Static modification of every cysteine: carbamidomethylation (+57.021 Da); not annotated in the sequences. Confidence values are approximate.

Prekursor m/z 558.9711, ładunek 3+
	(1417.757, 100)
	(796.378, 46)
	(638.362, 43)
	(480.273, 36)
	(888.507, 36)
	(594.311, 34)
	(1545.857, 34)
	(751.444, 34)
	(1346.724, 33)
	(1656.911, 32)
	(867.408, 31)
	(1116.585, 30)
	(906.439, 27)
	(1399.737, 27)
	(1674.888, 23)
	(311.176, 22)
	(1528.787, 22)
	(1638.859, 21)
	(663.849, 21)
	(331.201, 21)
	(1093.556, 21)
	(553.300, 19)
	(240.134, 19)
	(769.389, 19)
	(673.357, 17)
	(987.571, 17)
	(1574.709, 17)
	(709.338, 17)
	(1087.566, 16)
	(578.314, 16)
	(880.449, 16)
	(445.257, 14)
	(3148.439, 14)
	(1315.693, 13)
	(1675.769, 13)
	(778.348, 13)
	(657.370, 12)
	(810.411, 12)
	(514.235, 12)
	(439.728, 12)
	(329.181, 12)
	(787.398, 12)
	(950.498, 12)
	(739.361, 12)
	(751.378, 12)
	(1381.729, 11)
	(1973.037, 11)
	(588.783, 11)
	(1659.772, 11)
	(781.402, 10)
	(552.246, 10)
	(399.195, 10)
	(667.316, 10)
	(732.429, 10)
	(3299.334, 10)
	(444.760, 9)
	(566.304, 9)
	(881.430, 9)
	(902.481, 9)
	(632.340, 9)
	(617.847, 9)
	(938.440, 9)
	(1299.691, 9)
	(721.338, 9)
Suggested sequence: EKANGSTVHIGIHPSK, probability 99%
Modified residues: none; Molecular formula: C72H119N23O23; Share of listed intensity explained: 45%; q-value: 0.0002; Source protein: Ribosomal protein L26 (B3G4T2); Observed mass: 1673.891 Da; Order taken from the database: N4-T7, G11-H13, P14-S15
Peak labels:
* 331.20 = y(3)
* 638.36 = y(6)
* 751.44 = y(7)
* 888.51 = y(8)
* 444.76 = y(8)++
* 987.57 = y(9)
* 1346.72 = y(13)
* 1417.76 = y(14)
* 1545.86 = y(15)
* 329.18 = b(3)
* 787.40 = b(8)
* 1528.79 = b(15)
* 1399.74 = y(14)-H2O
* 240.13 = b(2)-H2O
* 311.18 = b(3)-H2O
* 769.39 = b(8)-H2O
* 906.44 = b(9)-H2O
* 663.85 = b(13)-H2O++
* 553.30 = prec-NH3+++
* 1674.89 = prec

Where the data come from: Organism: Adineta vaga. Experimental condition: material: whole animal soluble protein extract. Proteolytic enzyme: trypsin. MS used: timsTOF Pro.